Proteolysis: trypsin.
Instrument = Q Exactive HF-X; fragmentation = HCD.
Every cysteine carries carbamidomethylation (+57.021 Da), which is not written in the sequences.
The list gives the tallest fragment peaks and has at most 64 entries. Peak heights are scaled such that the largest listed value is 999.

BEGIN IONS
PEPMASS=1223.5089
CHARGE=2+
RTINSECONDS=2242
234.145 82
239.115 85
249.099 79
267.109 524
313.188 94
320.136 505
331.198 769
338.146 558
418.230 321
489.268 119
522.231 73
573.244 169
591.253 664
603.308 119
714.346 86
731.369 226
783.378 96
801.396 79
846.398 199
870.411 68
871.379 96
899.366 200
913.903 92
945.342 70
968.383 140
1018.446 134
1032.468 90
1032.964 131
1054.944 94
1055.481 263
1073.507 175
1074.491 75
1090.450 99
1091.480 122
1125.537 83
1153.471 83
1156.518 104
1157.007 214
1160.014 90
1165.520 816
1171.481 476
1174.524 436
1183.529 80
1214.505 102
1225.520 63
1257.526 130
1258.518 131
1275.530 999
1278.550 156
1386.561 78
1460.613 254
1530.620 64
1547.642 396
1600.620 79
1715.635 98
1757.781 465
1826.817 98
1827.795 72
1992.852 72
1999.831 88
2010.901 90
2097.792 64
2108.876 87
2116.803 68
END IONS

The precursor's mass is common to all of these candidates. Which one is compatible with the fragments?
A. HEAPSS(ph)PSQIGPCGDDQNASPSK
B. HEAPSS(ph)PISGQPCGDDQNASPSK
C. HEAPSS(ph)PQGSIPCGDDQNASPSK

Candidate B.

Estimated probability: 0.99
Peak assignments:
234.15,y_2
331.20,y_3
418.23,y_4
489.27,y_5
603.31,y_6
731.37,y_7
846.40,y_8
1018.45,y_10
1275.53,y_12
1460.61,y_14
1547.64,y_15
1757.78,y_17
2108.88,y_20
1054.94,y_20 2+
1090.45,y_21 2+
267.11,b_2
338.15,b_3
522.23,b_5
899.37,b_8
1171.48,b_11
1600.62,b_15
1715.64,b_16
313.19,y_3-H2O
714.35,y_7-NH3
1257.53,y_12-H2O
1386.56,y_13-NH3
1530.62,y_15-NH3
1826.82,y_18-H3PO4
913.90,y_18-H3PO4 2+
2010.90,y_20-H3PO4
249.10,b_2-H2O
320.14,b_3-H2O
591.25,b_6-H3PO4
801.40,b_8-H3PO4
968.38,b_9-H2O
1073.51,b_11-H3PO4
1153.47,b_11-H2O
2097.79,b_20-H2O
239.12,a_2
1174.52,precursor-H3PO4 2+
1214.51,precursor-H2O 2+